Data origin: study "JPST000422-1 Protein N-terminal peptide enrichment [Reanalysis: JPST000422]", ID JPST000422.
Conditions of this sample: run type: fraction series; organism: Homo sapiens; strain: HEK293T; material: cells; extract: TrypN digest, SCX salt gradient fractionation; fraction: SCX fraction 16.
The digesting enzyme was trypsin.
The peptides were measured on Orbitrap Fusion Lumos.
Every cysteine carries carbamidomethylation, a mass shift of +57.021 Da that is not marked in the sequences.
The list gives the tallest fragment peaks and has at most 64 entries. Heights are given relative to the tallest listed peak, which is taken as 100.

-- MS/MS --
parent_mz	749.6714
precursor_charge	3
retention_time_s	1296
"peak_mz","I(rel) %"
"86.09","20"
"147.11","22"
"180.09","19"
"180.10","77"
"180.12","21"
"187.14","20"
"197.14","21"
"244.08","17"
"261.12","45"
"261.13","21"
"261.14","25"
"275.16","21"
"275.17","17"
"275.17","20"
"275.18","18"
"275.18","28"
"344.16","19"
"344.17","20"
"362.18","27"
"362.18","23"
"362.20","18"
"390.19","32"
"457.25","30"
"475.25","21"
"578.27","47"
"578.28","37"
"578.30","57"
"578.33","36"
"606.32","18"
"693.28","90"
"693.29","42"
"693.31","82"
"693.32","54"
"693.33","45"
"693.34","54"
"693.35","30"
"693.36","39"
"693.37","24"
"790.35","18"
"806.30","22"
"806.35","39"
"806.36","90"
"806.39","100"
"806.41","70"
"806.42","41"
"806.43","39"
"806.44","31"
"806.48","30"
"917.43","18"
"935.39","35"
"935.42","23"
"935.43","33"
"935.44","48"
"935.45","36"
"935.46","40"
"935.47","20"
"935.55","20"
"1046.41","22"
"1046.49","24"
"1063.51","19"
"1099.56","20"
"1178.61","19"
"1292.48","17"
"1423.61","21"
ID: LM[+15.9949]TIMDSM[+15.9949]NDQELDSTDGAK 70%; or LM[+15.9949]TIM[+15.9949]DSMNDQELDSTDGAK 25%
Localization is not certain.
Fragment annotation for the first candidate: imm. L/I (86.09), y1 (147.11), b2 (261.12), y3 (275.17), b3-H2O (344.17), b3 (362.18), y4 (390.19), b4-H2O (457.25), b4 (475.25), y6 (578.28), a5 (578.30), b5 (606.32), y7 (693.31), b7-H2O (790.35), y8 (806.39), y9-H2O (917.43), y9 (935.43), y10-NH3 (1046.49), y10 (1063.51)